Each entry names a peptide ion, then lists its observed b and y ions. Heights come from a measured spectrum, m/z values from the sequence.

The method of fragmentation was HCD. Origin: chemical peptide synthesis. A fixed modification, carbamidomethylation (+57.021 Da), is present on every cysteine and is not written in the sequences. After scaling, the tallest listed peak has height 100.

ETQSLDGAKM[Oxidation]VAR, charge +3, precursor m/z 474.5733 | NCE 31
175.119 10 y1
231.098 4 b2
246.156 7 y2
310.681 7 y5(2+)
345.224 10 y3
374.710 55 y7(2+)
432.224 52 y8(2+)
488.766 33 y9(2+)
492.260 15 y4
532.282 100 y10(2+)
596.311 17 y11(2+)
620.355 9 y5
646.835 5 y12(2+)
691.392 2 y6
748.413 12 y7
863.440 15 y8
976.524 3 y9
1063.556 2 y10

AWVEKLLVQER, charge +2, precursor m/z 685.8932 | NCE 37
175.119 32 y1
258.124 100 b2
304.162 3 y2
357.192 10 b3
432.220 12 y3
443.279 6 y7(2+)
486.235 5 b4
531.289 23 y4
557.335 3 y9(2+)
644.373 47 y5
650.375 4 y10(2+)
727.414 6 b6
757.457 67 y6
885.552 43 y7
1014.594 66 y8
1113.663 39 y9

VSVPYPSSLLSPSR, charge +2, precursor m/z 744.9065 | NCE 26
187.108 7 b2
286.176 2 b3
359.204 4 y3
383.229 1 b4
446.236 7 y4
472.264 32 y9(2+)
546.292 2 b5
553.796 7 y10(2+)
559.320 4 y5
602.322 100 y11(2+)
651.856 24 y12(2+)
672.404 2 y6
759.436 3 y7
846.468 4 y8
943.521 72 y9
1106.584 7 y10
1203.637 63 y11
1302.705 1 y12

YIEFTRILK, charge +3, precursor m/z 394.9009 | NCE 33
147.113 86 y1
260.197 25 y2
265.195 4 y4(2+)
277.155 8 b2
373.281 4 y3
389.253 23 y6(2+)
453.774 26 y7(2+)
510.316 8 y8(2+)
529.382 11 y4
630.430 76 y5
777.498 100 y6
906.541 71 y7